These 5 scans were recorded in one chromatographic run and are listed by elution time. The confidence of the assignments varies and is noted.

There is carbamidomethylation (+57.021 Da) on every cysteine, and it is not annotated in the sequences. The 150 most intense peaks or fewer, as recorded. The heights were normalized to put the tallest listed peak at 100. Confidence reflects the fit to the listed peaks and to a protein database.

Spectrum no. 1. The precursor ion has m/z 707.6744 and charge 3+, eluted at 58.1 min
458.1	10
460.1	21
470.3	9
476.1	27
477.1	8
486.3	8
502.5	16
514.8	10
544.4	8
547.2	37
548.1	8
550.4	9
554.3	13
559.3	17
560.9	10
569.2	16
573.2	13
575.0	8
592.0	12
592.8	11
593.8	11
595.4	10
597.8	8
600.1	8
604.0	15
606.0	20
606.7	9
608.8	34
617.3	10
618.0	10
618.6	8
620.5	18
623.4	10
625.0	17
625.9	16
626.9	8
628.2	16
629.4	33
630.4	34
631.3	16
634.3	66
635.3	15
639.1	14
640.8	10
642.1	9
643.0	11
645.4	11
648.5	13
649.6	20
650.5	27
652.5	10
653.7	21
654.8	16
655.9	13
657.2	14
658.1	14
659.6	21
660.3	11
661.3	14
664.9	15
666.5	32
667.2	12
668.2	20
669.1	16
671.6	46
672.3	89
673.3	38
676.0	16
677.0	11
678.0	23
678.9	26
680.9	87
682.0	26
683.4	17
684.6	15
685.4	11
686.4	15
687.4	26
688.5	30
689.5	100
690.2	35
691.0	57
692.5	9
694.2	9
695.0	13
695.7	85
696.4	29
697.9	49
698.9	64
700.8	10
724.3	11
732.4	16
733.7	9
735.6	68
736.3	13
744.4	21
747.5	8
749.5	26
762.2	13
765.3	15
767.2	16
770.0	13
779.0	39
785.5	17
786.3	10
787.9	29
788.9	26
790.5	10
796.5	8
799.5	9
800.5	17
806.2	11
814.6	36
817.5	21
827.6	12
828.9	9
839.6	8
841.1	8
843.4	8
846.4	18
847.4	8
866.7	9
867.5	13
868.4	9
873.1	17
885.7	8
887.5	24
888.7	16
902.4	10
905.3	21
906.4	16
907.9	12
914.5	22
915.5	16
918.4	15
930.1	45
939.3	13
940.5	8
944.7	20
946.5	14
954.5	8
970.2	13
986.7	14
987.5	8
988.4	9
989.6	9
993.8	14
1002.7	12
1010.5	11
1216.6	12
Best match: MINTSEEIAQVGTISAN[+0.9840]GER
Reliability: medium, 70%
Not ruled out: something unlisted [very low, 30%]
Marked peaks: 460.1 -> b4 | 476.1 -> y4 | 477.1 -> y4 iso1 | 547.2 -> y5 or b5 | 608.8 -> b11^2+ | 634.3 -> y6 | 635.3 -> y6 iso1 | 735.6 -> b14-H2O^2+ | 747.5 -> y7 | 779.0 -> b15-H2O^2+ or y15-H2O^2+ | 787.9 -> y15^2+ or b15^2+ | 814.6 -> b16-H2O^2+ | 905.3 -> y9 | 906.4 -> y9 iso1 | 918.4 -> b8 | 1216.6 -> b11

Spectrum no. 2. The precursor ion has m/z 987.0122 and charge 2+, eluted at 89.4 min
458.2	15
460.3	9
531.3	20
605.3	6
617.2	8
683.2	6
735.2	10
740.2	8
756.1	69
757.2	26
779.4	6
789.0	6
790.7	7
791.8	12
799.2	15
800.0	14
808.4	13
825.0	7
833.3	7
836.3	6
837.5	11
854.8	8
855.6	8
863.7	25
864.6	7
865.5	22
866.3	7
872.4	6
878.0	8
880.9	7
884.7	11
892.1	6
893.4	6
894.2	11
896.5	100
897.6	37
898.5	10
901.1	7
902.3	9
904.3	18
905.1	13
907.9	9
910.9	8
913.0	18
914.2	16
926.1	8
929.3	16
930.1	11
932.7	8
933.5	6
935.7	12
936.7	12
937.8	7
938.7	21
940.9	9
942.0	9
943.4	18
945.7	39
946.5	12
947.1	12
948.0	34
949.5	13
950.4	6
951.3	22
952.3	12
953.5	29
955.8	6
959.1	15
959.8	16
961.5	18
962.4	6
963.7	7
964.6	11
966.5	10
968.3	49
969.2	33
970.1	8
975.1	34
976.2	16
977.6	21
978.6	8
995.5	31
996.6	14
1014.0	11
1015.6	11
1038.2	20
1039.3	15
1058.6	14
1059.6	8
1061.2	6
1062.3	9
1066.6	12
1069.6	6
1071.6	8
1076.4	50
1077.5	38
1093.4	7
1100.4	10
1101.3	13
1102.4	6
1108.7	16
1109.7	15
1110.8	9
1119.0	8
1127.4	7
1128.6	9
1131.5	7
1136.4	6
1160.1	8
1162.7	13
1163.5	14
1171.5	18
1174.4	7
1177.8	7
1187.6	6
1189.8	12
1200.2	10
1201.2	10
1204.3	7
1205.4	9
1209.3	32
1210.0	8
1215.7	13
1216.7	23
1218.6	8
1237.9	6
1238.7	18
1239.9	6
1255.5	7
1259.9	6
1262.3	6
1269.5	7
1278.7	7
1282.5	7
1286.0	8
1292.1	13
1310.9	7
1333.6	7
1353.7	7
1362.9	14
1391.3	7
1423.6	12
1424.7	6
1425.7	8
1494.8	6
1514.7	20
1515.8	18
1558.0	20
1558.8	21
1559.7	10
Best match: DSGAFAWEIVPIEVPVSR as its M+1 isotope
Reliability: fairly high, 90%
Modified residues: none; Formula: C91H138N22O27; Share of listed intensity explained: 19%; Stretches of unproven order: D1-F5, P11-V14, P15-R18
Marked peaks: 458.2 -> y4 | 735.2 -> b7 | 836.3 -> a8 | 896.5 -> y8 | 897.6 -> y8 iso1 | 995.5 -> y9 | 996.6 -> y9 iso1 | 1058.6 -> b10-H2O | 1059.6 -> b10-H2O iso1 | 1076.4 -> b10 | 1077.5 -> b10 iso1 | 1108.7 -> y10 | 1423.6 -> y12 | 1424.7 -> y12 iso1 | 1494.8 -> y13 | 1514.7 -> b14 | 1515.8 -> b14 iso1

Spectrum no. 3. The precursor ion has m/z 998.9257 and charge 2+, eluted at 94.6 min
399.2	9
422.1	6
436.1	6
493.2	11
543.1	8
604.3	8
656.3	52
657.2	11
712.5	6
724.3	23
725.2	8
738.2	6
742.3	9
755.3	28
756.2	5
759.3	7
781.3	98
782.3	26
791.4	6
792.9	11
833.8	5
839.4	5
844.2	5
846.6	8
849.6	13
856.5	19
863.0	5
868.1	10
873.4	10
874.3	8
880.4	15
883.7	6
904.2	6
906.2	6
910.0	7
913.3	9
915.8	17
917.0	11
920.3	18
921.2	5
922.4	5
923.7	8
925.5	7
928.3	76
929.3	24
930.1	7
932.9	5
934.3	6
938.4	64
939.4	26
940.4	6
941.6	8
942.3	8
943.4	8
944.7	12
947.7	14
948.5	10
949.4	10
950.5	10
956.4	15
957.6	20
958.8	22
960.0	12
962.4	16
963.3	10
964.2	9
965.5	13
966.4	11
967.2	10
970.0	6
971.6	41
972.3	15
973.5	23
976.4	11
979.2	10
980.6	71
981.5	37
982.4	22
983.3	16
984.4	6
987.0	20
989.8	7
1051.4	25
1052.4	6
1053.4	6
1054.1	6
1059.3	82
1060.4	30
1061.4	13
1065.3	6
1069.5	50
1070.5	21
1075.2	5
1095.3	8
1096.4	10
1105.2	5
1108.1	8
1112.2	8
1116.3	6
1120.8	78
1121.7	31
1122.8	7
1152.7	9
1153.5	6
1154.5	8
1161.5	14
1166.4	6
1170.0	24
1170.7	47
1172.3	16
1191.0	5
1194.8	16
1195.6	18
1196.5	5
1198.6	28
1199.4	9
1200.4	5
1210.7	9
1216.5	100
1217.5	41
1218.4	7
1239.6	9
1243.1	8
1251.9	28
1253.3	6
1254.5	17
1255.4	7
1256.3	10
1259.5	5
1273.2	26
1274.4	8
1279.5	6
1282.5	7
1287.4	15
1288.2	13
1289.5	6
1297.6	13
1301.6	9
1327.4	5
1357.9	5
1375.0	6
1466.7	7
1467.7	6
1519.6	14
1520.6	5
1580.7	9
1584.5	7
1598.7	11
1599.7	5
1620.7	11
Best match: FGGDTPYSIMFGPDICGY
Reliability: fairly high, 90%
Modified residues: only the fixed ones; Formula: C91H125N19O28S2; Share of listed intensity explained: 36%; Stretches of unproven order: F1-D4, P6-Y7, S8-I9, P13-I15, C16-Y18
Marked peaks: 399.2 -> y3 | 724.3 -> y6 | 725.2 -> y6 iso1 | 738.2 -> b7 | 781.3 -> y7 | 782.3 -> y7 iso1 | 920.3 -> b9-H2O | 921.2 -> b9-H2O iso1 | 928.3 -> y8 | 929.3 -> y8 iso1 | 938.4 -> b9 | 939.4 -> b9 iso1 | 1051.4 -> b10-H2O | 1052.4 -> b10-H2O iso1 | 1059.3 -> y9 | 1060.4 -> y9 iso1 | 1069.5 -> b10 | 1070.5 -> b10 iso1 | 1198.6 -> b11-H2O | 1199.4 -> b11-H2O iso1 | 1216.5 -> b11 | 1217.5 -> b11 iso1 | 1259.5 -> y11 | 1519.6 -> y13 | 1520.6 -> y13 iso1 | 1580.7 -> b15-H2O | 1598.7 -> b15 | 1599.7 -> b15 iso1 | 1620.7 -> y14

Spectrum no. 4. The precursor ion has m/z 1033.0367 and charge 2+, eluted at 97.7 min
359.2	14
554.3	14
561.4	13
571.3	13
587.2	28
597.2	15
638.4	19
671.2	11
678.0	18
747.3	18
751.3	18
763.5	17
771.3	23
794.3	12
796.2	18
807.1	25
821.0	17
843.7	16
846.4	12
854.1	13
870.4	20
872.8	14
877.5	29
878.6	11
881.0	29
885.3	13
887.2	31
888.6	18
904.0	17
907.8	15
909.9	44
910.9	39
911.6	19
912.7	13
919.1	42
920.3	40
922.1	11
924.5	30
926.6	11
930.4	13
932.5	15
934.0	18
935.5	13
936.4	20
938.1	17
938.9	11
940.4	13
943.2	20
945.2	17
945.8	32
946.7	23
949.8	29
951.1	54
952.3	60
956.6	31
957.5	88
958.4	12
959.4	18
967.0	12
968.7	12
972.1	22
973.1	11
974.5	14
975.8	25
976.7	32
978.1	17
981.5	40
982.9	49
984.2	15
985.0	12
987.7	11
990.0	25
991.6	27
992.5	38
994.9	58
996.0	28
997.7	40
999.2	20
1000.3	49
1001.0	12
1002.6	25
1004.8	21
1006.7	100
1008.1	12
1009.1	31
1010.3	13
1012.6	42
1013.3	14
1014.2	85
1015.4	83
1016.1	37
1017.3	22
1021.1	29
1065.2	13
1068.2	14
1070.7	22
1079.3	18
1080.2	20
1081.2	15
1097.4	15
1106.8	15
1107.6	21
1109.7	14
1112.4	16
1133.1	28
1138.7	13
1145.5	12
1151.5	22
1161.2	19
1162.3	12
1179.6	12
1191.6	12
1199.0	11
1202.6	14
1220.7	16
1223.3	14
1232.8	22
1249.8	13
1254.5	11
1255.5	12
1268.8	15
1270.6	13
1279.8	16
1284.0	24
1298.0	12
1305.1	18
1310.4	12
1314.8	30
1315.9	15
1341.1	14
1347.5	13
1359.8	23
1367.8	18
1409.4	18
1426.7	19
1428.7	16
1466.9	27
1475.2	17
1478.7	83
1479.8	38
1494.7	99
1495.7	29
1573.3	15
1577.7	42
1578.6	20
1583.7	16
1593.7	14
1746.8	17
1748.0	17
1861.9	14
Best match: AEGETESKYLSGLGIARQR
Reliability: very low, 35%
Not ruled out: NMIIVPEM[+15.9949]IGSLIGVYN[+0.9840]GK [very low, 25%]; something unlisted [low, 40%]
Marked peaks (top candidate): 359.2 -> a4 | 870.4 -> y8 | 957.5 -> y9 | 958.4 -> y9 iso1 | 997.7 -> y18^2+ | 1070.7 -> y10 | 1577.7 -> y14 | 1578.6 -> y14 iso1

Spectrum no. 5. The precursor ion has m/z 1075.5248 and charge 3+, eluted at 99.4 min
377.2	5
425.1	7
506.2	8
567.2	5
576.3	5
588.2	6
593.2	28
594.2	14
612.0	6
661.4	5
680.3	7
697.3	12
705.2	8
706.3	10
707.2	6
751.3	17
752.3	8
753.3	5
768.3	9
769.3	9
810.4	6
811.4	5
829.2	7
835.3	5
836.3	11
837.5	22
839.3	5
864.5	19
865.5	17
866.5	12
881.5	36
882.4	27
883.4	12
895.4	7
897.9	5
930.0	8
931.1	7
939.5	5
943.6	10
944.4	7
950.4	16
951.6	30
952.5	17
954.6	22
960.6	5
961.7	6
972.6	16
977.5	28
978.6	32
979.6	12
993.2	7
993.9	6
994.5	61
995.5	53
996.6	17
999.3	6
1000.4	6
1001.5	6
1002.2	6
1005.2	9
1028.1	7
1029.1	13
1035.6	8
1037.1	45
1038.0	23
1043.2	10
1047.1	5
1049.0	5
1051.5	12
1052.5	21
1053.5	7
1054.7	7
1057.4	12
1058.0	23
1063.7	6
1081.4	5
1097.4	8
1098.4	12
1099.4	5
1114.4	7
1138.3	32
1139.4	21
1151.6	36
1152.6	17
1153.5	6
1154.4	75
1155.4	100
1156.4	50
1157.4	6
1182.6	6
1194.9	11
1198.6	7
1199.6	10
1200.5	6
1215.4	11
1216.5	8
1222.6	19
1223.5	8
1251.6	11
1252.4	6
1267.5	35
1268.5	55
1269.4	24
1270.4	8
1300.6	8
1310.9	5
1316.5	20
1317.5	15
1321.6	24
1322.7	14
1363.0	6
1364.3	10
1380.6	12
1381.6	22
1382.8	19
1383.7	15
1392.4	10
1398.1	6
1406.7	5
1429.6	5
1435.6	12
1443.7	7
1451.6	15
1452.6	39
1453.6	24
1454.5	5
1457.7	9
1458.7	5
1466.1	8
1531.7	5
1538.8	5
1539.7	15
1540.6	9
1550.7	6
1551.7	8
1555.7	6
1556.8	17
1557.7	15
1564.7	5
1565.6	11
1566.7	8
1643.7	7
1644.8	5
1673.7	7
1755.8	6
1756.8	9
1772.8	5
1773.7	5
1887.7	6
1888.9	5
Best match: VALQSPDVELVAVNDPFITTDYMTYM[+15.9949]FK as its M+1 isotope
Reliability: low, 55%
Not ruled out: VALQSPDVELVAVNDPFITTDYM[+15.9949]TYMFK as its M+1 isotope [very low, 35%]
The doubt is over which residue is modified.
Marked peaks (top candidate): 705.2 -> y5 | 810.4 -> b8 | 836.3 -> y6 | 837.5 -> y13^2+ | 939.5 -> b9 | 951.6 -> y15^2+ | 954.6 -> b18^2+ | 999.3 -> y7 | 1001.5 -> y16^2+ | 1005.2 -> b19^2+ | 1035.6 -> b10-NH3 | 1037.1 -> y17^2+ | 1052.5 -> b10 | 1053.5 -> b10 iso1 | 1097.4 -> y8-NH3 | 1114.4 -> y8 | 1151.6 -> b11 | 1152.6 -> b11 iso1 | 1194.9 -> b22^2+ | 1215.4 -> y9 | 1216.5 -> y9 iso1 | 1222.6 -> b12 | 1223.5 -> b12 iso1 | 1316.5 -> y10 | 1317.5 -> y10 iso1 | 1321.6 -> b13 | 1322.7 -> b13 iso1 | 1392.4 -> b25^2+ | 1406.7 -> y24^2+ | 1429.6 -> y11 | 1435.6 -> b14 | 1539.7 -> b27^2+ | 1550.7 -> b15 | 1673.7 -> y13

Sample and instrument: The digestion used trypsin. Frag. method: CID. The fragment scans are low resolution (about ±0.5 m/z).